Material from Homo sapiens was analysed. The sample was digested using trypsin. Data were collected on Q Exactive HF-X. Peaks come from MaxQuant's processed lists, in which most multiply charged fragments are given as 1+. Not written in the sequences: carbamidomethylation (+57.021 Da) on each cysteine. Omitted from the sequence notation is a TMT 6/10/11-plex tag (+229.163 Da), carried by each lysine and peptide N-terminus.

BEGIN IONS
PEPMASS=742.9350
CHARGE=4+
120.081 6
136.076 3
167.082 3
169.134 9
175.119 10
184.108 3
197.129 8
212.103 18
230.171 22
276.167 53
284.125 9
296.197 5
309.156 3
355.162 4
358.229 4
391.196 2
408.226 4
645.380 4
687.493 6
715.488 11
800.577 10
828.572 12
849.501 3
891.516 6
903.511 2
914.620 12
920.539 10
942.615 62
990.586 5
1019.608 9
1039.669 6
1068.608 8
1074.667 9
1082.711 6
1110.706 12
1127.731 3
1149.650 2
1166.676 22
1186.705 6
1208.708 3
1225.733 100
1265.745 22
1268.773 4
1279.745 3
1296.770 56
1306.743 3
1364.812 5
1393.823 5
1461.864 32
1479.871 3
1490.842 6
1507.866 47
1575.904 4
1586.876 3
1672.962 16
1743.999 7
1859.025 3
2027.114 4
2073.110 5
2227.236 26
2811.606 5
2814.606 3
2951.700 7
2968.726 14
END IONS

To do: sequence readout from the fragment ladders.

At charge 4+, a precursor m/z of 742.9350 gives a neutral mass of 2967.711 Da.

Reading from the C-terminal end, the y series starts at water plus a proton (19.018):
y1 175.119: +156.101 = R
y2 276.167: +101.048 = T
y3 391.196: +115.029 = D
y5 849.501: +458.305 = a gap that fits K(+229.16) + T (order open)
y6 920.539: +71.038 = A
y7 1019.608: +99.069 = V
y8 1166.676: +147.068 = F
y9 1265.745: +99.069 = V
y10 1364.812: +99.067 = V
y11 1461.864: +97.052 = P
y12 1575.904: +114.040 = N
y13 1672.962: +97.058 = P
y14 1743.999: +71.037 = A
y15 1859.025: +115.026 = D
y17 2027.114: +168.089 = a gap that fits A + P (order open)
Step from the last y ion to MH+: 941.60 = a gap, left open

For the b series, read from the N-terminus and start from a proton (1.007):
b1 358.229: +357.222 = Q with the terminal +229.16
b2 715.488: +357.259 = K(+229.16)
b3 828.572: +113.084 = L/I
b4 942.615: +114.043 = N
b5 1039.669: +97.054 = P
b6 1110.706: +71.037 = A
b7 1225.733: +115.027 = D
b8 1296.770: +71.037 = A
b9 1393.823: +97.053 = P
b10 1507.866: +114.043 = N

What the steps support is QKLNPADAPNPVVFVA<458.305>DTR; they leave the rest open. Leu and Ile weigh the same, so both are written L.

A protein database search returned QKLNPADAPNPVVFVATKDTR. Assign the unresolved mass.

458.305: TK[+229.1629], 458.306 by calculation
The whole peptide comes to 2967.711 Da, against 2967.711 measured.

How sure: 99%
Identified fragments: y1 (175.119); y2 (276.167); y3 (391.196); y5 (849.501); y6 (920.539); y7 (1019.608); y8 (1166.676); y9 (1265.745); y10 (1364.812); y11 (1461.864); y12 (1575.904); y13 (1672.962); y14 (1743.999); y15 (1859.025); y17 (2027.114); b1 (358.229); b2 (715.488); b3 (828.572); b4 (942.615); b5 (1039.669); b6 (1110.706); b7 (1225.733); b8 (1296.770); b9 (1393.823); b10 (1507.866); y6-17 (903.511); y8-17 (1149.650); b7-17 (1208.708); b8-17 (1279.745); b10-17 (1490.842); a2 (687.493); a3 (800.577); a4 (914.620); a6 (1082.711); a8 (1268.773); a10 (1479.871); parent (2968.726); int PV-28 (169.134); int NP-28 (184.108); int PV (197.129); int NP (212.103); int PAD (284.125); int PVV (296.197); int PNP (309.156); int PADA (355.162); int PNPV (408.226); int ATKD (645.380); imm F (120.081); intact tag (230.171)